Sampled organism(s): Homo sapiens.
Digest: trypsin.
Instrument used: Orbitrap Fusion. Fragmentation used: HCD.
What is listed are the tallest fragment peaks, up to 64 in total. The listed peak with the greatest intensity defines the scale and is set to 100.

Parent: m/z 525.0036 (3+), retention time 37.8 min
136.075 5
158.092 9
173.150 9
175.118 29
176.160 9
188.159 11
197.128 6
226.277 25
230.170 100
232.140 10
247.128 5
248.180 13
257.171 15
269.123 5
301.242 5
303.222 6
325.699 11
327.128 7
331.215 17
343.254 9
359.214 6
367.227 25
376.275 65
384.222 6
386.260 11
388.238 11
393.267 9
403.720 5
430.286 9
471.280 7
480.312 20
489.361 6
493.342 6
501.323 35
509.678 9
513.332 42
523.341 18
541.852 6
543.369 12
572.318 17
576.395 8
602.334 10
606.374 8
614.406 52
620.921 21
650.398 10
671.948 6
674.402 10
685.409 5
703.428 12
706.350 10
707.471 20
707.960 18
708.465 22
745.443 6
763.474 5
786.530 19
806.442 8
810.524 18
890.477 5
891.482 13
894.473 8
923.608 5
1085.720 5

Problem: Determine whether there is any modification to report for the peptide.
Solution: Yes, the peptide carries a TMT 6/10/11-plex tag on the N-terminus and a TMT 6/10/11-plex tag on K10.

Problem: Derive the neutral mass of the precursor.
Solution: First m/z − 1.00728, then × 3: 1571.989 Da.

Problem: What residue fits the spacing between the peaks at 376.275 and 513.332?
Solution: Observed difference: 137.057. Matching residue: histidine (H). Residue mass: 137.059.

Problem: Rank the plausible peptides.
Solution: (tmt)-SALLPVLHHK(tmt)
Posterior probability: 99%
Other candidates: none found

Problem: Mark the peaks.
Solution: 230.170 is intact tag | 257.171 is y2 2+ | 325.699 is y3 2+ | 376.275 is y1 | 388.238 is b2 | 501.323 is b3 | 513.332 is y2 | 614.406 is b4 | 650.398 is y3 | 763.474 is y4 | 810.524 is b6 | 923.608 is b7

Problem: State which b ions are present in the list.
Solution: b2, b3, b4, b6 and b7.

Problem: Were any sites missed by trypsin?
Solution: There are none.

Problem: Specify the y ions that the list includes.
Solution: y1, y2, y3 and y4.